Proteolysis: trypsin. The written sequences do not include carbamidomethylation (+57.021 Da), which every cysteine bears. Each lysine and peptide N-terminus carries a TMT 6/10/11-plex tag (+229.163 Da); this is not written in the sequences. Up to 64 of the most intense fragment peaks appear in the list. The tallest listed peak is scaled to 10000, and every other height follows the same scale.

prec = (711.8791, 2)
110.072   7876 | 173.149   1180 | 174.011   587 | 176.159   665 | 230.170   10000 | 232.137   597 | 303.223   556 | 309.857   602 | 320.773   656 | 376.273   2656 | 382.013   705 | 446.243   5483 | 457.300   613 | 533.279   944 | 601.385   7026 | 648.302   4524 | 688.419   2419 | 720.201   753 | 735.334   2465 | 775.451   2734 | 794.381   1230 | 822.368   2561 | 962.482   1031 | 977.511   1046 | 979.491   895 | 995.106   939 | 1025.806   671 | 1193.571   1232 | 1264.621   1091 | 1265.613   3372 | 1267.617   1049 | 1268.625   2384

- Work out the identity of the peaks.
  - y1, 376.273
- y3, 601.385
- y4, 688.419
- y5, 775.451
- y7, 977.511
- b2, 446.243
- b3, 533.279
- b4, 648.302
- b5, 735.334
- b6, 822.368
- a1, 303.223
- tag ion, 230.170

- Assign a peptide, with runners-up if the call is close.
  TDSDSSPQK
How sure: 99%
Also possible: none in contention

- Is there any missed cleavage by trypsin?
  It has none.

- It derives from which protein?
  Serine/threonine-protein kinase N1 (PKN1, Q16512), residues 557 to 565.

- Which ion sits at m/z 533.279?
  The annotation at m/z 533.279 is b3, which stands for the first 3 residues (TDS), charge 1+.

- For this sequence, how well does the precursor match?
  Since the calculated m/z is 711.8775, the error works out to +2.3 ppm.